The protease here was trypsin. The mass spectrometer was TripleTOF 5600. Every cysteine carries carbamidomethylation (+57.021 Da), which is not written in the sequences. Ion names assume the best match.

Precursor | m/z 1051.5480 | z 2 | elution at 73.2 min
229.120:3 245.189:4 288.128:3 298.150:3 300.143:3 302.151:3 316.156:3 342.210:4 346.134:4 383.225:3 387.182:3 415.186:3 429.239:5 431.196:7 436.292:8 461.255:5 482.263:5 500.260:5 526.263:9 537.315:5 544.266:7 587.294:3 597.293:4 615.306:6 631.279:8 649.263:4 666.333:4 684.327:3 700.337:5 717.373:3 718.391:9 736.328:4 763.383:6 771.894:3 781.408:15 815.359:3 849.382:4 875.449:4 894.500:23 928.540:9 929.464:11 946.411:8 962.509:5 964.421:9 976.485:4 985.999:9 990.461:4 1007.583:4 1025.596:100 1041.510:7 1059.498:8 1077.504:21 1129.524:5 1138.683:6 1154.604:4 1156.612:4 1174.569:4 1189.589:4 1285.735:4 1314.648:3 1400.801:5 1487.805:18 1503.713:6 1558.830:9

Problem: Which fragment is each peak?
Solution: 229.120: int(LD); 245.189: y2; 316.156: b3; 429.239: int(SLDL); 436.292: int(PPIK); 461.255: y4; 544.266: b5; 597.293: b6-H2O; 615.306: b6; 684.327: b7-H2O; 718.391: y6; 928.540: y8; 929.464: b17²⁺; 946.411: b9-H2O; 964.421: b9; 985.999: b18²⁺; 1007.583: y9-H2O; 1025.596: y9; 1059.498: b10-H2O; 1077.504: b10; 1138.683: y10; 1174.569: b11; 1285.735: y11; 1487.805: y13; 1558.830: y14

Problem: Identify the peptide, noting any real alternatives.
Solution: DSLDLASDFLPPIKETDLL
ID confidence: near certain